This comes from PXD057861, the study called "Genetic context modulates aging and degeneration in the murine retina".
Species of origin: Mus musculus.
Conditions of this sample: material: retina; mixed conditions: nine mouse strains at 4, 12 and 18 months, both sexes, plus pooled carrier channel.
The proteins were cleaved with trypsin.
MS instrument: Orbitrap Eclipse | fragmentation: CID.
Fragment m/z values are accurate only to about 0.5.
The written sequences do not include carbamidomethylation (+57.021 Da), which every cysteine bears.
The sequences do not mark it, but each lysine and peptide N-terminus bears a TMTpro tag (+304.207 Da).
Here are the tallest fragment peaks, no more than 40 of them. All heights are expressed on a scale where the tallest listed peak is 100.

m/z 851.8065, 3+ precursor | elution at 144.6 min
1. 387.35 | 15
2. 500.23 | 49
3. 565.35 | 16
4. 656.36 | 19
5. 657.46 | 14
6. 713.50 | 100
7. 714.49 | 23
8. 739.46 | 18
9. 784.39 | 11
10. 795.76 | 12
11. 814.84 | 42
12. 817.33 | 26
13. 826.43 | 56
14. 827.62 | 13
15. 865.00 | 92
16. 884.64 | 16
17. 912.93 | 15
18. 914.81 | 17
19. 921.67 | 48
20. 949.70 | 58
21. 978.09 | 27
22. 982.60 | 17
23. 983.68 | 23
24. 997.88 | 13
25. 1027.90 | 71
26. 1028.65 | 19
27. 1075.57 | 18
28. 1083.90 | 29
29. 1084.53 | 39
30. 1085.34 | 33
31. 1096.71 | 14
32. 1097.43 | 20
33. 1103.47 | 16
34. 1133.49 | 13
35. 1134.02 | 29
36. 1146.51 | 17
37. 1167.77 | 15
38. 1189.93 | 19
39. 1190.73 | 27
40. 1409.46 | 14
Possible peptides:
  FISSPFLACEDGVLGGVIVLR: very high, 99%
Modified residues: only the fixed ones
Elemental formula: C111[13C]7H190N26[15N]2O32S
Monoisotopic mass: 2552.3997 Da
Precursor mass error: -0.8 ppm
Matched intensity: 60%
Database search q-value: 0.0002
From protein: Threonine aspartase 1 (Tasp1, Q8R1G1)
Position in protein: 327-347
Precursor neutral mass: 2552.398 Da
Order not shown by the fragments: F1-I2, P5-F6, C9-E10
Fragment annotation: y3 (387.35), y4 (500.23), b2 (565.35), y6 (656.36), y7 (713.50), y7 M+1 (714.49), b4 (739.46), b12++ (814.84), y8 (826.43), y8 M+1 (827.62), b15++ (949.70), b16++ (978.09), y10 (982.60), b6 (983.68), b17++ (1027.90), b18++ (1084.53), b7 (1096.71), y11 (1097.43), b19++ (1134.02), b8 (1167.77), b20++ (1189.93)